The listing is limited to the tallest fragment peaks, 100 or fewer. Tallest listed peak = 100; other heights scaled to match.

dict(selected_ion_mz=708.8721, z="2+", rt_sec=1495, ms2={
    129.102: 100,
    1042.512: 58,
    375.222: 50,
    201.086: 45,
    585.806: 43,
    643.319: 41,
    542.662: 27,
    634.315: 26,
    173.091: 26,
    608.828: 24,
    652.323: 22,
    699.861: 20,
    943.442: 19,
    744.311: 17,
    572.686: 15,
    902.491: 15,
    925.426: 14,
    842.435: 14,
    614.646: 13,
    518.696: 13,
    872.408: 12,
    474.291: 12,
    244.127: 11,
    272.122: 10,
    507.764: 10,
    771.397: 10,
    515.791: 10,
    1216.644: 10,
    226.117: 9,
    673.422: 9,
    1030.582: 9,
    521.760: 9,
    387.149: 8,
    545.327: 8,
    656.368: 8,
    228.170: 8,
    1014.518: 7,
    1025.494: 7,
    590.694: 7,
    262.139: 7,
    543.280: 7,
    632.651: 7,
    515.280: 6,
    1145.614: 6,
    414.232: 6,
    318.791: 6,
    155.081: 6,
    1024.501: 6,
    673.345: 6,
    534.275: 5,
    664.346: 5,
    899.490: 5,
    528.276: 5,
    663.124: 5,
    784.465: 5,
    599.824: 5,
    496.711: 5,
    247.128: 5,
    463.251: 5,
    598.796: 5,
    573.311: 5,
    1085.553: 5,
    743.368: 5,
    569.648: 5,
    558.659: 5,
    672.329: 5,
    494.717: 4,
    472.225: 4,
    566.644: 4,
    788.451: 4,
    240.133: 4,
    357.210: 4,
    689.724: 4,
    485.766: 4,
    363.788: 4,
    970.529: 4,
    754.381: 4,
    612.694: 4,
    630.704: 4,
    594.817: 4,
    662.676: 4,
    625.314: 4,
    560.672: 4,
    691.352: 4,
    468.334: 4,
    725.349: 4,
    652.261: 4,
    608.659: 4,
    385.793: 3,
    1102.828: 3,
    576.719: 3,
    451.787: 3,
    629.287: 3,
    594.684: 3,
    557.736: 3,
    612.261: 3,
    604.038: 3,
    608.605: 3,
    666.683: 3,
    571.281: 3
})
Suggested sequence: AEADKNDKAVKDL
Chance of being right: 99%
Formula: C59H101N17O23 | Theoretical neutral mass: 1415.7256 Da | Matched intensity: 56% | Precursor neutral mass: 1415.730 Da
Labelled peaks: b10 (1042.512), y3 (375.222), b2 (201.086), b11++ (585.806), b12++ (643.319), b12-H2O++ (634.315), a2 (173.091), y11++ (608.828), prec-H2O++ (699.861), b9 (943.442), b7 (744.311), y8 (902.491), b9-H2O (925.426), b8 (872.408), y4 (474.291), a3 (244.127), b3 (272.122), y9++ (515.791), y11 (1216.644), y6 (673.422), y9 (1030.582), b10++ (521.760), b4 (387.149), y5 (545.327), int. VK (228.170), a10 (1014.518), b10-NH3 (1025.494), y10 (1145.614), int. DKAV (414.232), b10-H2O (1024.501), y12++ (673.345), y12-H2O++ (664.346), y11-H2O++ (599.824), y2 (247.128), y10++ (573.311), b9++ (472.225), y7 (788.451), y3-H2O (357.210), b6 (629.287), b6-NH3 (612.261)

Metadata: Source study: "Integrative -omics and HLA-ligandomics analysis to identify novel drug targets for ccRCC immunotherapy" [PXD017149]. The origin of the sample is Homo sapiens. Recorded for this sample: material: tumor tissue; clinical group: clear cell renal cell carcinoma; extract: HLA class II peptides (Tü39 and L243 immunoprecipitation). Digestion protocol: none (no protease). Acquired on LTQ Orbitrap with HCD.